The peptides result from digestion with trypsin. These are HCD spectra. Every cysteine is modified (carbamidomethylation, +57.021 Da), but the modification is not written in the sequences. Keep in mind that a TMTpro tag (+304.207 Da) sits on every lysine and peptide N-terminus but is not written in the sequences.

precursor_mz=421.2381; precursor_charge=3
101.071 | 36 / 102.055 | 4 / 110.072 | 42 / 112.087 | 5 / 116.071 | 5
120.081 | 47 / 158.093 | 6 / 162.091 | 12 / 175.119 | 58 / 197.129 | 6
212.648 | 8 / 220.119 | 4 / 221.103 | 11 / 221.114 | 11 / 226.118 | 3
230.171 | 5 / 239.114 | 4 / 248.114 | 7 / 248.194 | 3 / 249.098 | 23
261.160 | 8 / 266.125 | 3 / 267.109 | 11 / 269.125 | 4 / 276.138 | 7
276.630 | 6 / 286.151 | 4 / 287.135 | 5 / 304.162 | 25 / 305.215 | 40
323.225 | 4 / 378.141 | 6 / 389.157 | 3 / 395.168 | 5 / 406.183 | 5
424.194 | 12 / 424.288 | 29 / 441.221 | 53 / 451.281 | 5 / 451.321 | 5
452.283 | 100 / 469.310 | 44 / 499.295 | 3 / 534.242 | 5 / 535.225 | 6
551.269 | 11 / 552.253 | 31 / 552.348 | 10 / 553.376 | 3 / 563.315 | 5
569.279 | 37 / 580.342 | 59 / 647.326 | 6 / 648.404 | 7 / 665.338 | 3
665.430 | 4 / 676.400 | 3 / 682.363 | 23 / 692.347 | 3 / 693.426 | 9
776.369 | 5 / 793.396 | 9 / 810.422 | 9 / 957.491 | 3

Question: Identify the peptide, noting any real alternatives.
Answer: FQLQHER
Chance of being right: 99%

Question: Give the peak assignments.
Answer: imm(Q) 101.071, imm(E) 102.055, imm(H) 110.072, imm(R-NH3) 112.087, imm(F) 120.081, y1-NH3+ 158.093, y1+ 175.119, y3++ 221.114, internal-HE-CO 239.114, internal-HE-H2O 249.098, internal-QH 266.125, internal-HE 267.109, y4-H2O++ 276.138, y4-NH3++ 276.630, y2-H2O+ 286.151, y2-NH3+ 287.135, y2+ 304.162, intact tag 305.215, internal-QHE 395.168, y3-NH3+ 424.194, a1+ 424.288, y3+ 441.221, b1+ 452.283, y4-H2O+ 551.269, y4-NH3+ 552.253, a2+ 552.348, b2-NH3+ 563.315, y4+ 569.279, b2+ 580.342, y5-NH3+ 665.338, a3+ 665.430, b3-NH3+ 676.400, y5+ 682.363, b3+ 693.426, y6-NH3+ 793.396, y6+ 810.422

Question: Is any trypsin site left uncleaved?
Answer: Zero.

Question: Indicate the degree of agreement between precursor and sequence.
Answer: Compared with the calculated m/z (421.2373), the error amounts to +2.0 ppm.

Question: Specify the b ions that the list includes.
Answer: b1, b2 and b3.